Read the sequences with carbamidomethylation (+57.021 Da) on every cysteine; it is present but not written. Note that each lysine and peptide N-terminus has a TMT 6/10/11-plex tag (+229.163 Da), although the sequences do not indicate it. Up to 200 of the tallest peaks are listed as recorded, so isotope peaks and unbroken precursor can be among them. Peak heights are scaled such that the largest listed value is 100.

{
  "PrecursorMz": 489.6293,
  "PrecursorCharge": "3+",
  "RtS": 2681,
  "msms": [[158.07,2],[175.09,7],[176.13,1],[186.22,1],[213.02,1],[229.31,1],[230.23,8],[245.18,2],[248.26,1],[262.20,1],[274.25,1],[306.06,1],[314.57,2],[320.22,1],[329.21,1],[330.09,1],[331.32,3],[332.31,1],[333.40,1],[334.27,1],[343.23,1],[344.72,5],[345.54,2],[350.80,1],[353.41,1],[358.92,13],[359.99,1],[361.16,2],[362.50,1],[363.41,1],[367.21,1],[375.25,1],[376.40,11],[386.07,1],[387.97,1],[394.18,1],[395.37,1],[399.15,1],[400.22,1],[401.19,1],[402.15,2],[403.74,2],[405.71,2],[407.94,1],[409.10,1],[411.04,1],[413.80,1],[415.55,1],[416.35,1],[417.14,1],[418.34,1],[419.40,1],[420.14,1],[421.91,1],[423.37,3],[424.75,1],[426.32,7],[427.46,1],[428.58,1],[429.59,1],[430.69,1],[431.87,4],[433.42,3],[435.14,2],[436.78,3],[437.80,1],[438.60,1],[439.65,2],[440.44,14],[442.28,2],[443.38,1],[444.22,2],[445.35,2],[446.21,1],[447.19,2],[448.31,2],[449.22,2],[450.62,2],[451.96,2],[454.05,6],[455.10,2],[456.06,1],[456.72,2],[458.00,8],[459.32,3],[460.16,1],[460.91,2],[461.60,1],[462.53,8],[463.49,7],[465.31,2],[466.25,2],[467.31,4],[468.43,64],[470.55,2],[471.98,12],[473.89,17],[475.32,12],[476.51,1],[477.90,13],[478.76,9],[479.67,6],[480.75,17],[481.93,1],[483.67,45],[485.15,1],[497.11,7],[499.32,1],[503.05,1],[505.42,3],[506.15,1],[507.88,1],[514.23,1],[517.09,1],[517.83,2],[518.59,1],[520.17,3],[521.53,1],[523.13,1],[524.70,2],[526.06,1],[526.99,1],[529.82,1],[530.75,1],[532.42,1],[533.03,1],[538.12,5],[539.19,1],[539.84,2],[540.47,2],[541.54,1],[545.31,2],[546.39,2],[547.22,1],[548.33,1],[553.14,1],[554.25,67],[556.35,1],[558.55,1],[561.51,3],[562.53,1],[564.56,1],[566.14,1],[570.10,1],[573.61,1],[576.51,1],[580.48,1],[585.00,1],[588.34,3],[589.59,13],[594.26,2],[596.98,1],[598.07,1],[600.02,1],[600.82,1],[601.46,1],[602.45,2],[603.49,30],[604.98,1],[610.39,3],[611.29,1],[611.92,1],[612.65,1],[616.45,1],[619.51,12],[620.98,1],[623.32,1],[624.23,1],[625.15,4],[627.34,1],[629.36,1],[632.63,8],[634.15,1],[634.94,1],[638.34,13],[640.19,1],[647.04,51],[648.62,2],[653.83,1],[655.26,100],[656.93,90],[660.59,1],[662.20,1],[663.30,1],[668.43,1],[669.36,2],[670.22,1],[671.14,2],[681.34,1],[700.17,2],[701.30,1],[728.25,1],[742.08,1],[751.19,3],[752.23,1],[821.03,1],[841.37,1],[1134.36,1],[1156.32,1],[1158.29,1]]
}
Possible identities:
#1 EKYLNVSR	99%
PTMs: only the fixed ones | Calculated monoisotopic mass: 1465.8659 Da | Precursor mass error: +0.1 ppm | Bonds covered: 6 of 7 | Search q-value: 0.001 | Protein: Eukaryotic translation elongation factor 1 epsilon-1 (EEF1E1, O43324) | Location: 137-144 | Taxon: Homo sapiens | Neutral mass: 1465.866 Da
Peak identities:
ion	m/z
y1-NH3	158.07
y1	175.09
y2-NH3	245.18
a1	331.32
b2²⁺	358.92
y6²⁺	376.40
b3²⁺	440.44
y4	475.32
y4 M+1	476.51
prec-H2O³⁺	483.67
b5²⁺	554.25
y5	588.34
b6²⁺	603.49
b7-NH3²⁺ or b7-H2O²⁺	638.34
b7²⁺	647.04

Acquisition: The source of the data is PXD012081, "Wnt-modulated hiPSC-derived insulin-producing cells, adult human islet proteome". The sample under study is from Homo sapiens. Conditions of this sample: run type: fraction series; material: hiPSC-derived pancreatic endocrine cells and adult pancreatic islets (mixed in TMT pool); extract: basic pH reversed-phase peptide fraction. The peptides come from proteins digested with trypsin. Instrument used: Orbitrap Fusion. Fragmentation used: CID. Low-resolution MS/MS; allow 0.5 m/z on fragment masses.